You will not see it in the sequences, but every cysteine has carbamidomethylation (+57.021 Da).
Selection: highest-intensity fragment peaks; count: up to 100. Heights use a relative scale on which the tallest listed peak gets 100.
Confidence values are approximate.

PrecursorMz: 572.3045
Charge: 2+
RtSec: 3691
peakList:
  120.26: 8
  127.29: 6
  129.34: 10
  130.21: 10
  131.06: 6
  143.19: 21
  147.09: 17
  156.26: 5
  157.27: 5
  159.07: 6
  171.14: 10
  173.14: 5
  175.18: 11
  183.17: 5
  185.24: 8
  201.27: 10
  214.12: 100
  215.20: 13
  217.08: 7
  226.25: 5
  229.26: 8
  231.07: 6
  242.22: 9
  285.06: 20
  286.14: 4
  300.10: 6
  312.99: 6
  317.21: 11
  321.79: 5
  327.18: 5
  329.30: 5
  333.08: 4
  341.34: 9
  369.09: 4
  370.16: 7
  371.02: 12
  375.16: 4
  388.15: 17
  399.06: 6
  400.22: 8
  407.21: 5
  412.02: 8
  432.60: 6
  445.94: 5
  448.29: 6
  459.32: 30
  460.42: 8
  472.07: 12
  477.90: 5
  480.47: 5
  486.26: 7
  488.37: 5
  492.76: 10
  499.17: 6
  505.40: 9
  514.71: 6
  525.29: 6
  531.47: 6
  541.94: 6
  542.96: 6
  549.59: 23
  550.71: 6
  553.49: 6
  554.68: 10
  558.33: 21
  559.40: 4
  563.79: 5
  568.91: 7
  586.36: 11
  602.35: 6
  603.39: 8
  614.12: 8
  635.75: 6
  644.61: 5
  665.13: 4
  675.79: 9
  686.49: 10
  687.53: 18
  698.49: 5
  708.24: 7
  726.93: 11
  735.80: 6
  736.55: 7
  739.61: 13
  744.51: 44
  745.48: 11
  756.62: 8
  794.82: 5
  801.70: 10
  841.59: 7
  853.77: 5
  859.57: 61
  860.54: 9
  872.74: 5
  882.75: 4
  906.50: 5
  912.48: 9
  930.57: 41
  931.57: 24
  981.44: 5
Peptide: [Carbamyl]-GIADGEVAAGIK
Est. probability: 85%
PTMs: carbamylation on the N-terminus | Molecular formula: C48H82N14O18 | Calculated monoisotopic mass: 1142.5932 Da | Intensity explained: 45% | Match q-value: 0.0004 | Residues the ladder does not order: G1-I2, G10-I11
Identified fragments:
y1	147.09
y3	317.21
y4	388.15
y5	459.32
y6	558.33
y7	687.53
y8	744.51
y9	859.57
y10	930.57
b2	214.12
b3	285.06
b4	400.22
b6	586.36
y2-18	242.22
y10-18	912.48
y5 isotope	460.42
y6 isotope	559.40
y8 isotope	745.48
y9 isotope	860.54
y10 isotope	931.57

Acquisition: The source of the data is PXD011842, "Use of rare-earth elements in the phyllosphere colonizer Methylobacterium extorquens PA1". The sample was prepared from Methylorubrum extorquens PA1. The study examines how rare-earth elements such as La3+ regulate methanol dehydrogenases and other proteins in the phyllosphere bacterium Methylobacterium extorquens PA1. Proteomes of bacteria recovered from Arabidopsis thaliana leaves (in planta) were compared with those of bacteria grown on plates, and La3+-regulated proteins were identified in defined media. Recorded for this sample: strain: PA1; material: bacterial cells. The sample was digested using trypsin. Fragmentation was carried out by HCD, with Orbitrap Fusion as the instrument. Low-resolution MS/MS; allow 0.5 m/z on fragment masses.